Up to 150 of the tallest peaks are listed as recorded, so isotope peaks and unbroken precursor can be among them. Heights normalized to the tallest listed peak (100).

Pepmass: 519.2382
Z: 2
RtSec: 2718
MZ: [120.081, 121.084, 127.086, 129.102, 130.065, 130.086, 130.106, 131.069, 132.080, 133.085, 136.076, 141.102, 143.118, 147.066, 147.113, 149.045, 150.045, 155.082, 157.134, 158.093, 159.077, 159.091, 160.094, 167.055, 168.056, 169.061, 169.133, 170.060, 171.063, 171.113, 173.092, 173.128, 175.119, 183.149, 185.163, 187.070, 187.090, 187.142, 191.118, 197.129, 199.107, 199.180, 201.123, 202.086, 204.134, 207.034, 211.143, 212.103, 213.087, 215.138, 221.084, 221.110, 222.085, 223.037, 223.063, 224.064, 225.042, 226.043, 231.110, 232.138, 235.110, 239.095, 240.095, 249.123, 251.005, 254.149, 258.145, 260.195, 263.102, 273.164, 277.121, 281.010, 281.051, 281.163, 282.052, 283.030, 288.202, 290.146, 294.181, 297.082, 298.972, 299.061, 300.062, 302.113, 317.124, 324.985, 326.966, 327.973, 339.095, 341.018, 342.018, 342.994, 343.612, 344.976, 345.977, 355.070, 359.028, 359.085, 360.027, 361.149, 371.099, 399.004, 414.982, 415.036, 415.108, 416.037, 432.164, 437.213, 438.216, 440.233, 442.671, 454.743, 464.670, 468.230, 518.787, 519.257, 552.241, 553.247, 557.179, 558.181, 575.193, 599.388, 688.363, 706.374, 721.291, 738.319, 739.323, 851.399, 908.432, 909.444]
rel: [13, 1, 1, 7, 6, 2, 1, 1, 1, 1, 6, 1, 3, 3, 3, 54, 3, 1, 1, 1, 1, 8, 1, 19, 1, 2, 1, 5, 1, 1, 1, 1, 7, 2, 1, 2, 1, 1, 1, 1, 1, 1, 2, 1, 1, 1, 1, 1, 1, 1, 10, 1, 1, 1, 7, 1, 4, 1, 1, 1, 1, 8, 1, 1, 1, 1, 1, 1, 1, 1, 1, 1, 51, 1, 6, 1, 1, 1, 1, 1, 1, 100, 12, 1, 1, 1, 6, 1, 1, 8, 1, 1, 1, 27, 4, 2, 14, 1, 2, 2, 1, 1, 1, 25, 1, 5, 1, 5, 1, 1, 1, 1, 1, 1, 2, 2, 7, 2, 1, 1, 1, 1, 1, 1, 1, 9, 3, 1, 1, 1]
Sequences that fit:
1. EGIWDFDR (confidence 90%)
Modified residues: none
Mass error: +0.4 ppm
Intensity explained: 13%
Cleavages seen: 7 of 7
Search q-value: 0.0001
Observed mass: 1036.462 Da
Order not fixed by the main ion series: none
Annotation:
  175.119 y1 +R
  290.146 y2 +D
  437.213 y3 +F
  552.241 y4 +D
  738.319 y5 +W
  851.399 y6 +I
  908.432 y7 +G
  187.070 b2 +EG
  158.093 y1-NH3
  721.291 y5-NH3
  361.149 y5-NH3++
  169.061 b2-H2O
  159.077 a2
  120.081 imm F
  159.091 imm W
  121.084 imm F iso1
  160.094 imm W iso1
  438.216 y3 iso1
  553.247 y4 iso1
  739.323 y5 iso1

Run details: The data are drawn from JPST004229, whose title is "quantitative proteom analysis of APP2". The biological material was derived from Arabidopsis thaliana. The peptides come from proteins digested with trypsin. MS2 spectra: HCD, acquired on Orbitrap Exploris 480.